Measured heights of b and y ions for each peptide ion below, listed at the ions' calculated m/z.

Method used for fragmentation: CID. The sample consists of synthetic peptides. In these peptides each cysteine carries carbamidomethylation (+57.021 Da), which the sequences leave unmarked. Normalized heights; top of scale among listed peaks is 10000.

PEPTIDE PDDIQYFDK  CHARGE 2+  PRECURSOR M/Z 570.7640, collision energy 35
213.087(2300) [b2] 262.140(2300) [y2] 328.114(6099) [b3] 409.208(3000) [y3] 441.198(2700) [b4] 700.330(6699) [y5] 732.320(1600) [b6] 813.414(3799) [y6]
879.388(900) [b7] 928.441(10000) [y7] 994.415(3101) [b8] 1043.468(6099) [y8]

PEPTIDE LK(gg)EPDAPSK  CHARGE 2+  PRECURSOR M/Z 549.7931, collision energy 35
234.145(400) [y2] 331.198(2700) [y3] 356.229(3501) [b2] 372.182(500) [y7^2] 384.698(500) [b6^2] 402.235(8198) [y4] 485.272(6699) [b3] 493.251(3501) [y8^2]
517.262(300) [y5] 614.314(7700) [y6] 697.352(5000) [b5] 743.357(10000) [y7] 768.389(2300) [b6] 865.441(200) [b7] 952.473(300) [b8] 985.495(300) [y8]

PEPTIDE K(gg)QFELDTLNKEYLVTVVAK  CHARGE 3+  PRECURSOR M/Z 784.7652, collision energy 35
317.218(400) [y3] 371.204(1000) [b2] 416.287(300) [y4] 488.740(100) [b7^2] 517.334(900) [y5] 518.272(1000) [b3] 575.348(400) [y10^2] 602.304(100) [b9^2]
616.403(1200) [y6] 632.369(500) [y11^2] 647.315(600) [b4] 666.351(300) [b10^2] 688.911(400) [y12^2] 729.487(1700) [y7] 730.873(1600) [b11^2] 739.435(5200) [y13^2]
760.399(1000) [b5] 796.948(400) [y14^2] 812.404(500) [b12^2] 868.946(600) [b13^2] 875.426(1700) [b6] 892.550(2600) [y8] 918.481(2700) [b14^2] 969.004(800) [b15^2]
976.473(500) [b7] 991.546(10000) [y17^2] 1018.539(600) [b16^2] 1021.593(2500) [y9] 1055.575(700) [y18^2] 1068.073(500) [b17^2] 1089.557(700) [b8] 1103.591(400) [b18^2]
1149.688(400) [y10] 1203.600(500) [b9] 1263.731(400) [y11] 1331.695(100) [b10]